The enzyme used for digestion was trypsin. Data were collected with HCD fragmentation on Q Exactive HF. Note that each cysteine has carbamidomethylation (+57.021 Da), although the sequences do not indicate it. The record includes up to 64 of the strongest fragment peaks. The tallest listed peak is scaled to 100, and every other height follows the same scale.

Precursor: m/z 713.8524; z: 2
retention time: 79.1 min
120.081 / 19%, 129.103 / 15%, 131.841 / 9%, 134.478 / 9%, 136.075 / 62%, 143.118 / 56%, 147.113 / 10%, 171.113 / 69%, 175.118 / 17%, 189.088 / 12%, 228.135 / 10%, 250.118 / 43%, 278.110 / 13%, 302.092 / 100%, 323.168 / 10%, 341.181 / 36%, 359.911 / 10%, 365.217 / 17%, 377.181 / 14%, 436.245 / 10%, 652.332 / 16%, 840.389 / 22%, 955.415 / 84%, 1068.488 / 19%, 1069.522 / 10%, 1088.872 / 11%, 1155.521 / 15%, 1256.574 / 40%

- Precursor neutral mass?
  Using (m/z − 1.00728) × 2, the mass is 1425.690 Da.

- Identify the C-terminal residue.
  Lysine, symbol K.

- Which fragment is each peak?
  y(1) (147.113); y(3) (365.217); y(6) (652.332); y(8) (840.389); y(9) (955.415); y(10) (1068.488); y(11) (1155.521); y(12) (1256.574); b(2) (171.113); y(1)-H2O (129.103); b(4)-H2O (341.181); a(2) (143.118); TS internal (189.088); Imm-F (120.081)

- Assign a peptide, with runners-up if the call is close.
  1. AVTSIDGMTADFAK, 90%

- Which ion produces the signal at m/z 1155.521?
  m/z 1155.521: y(11), the last 11 residues (SIDGMTADFAK), charge 1+.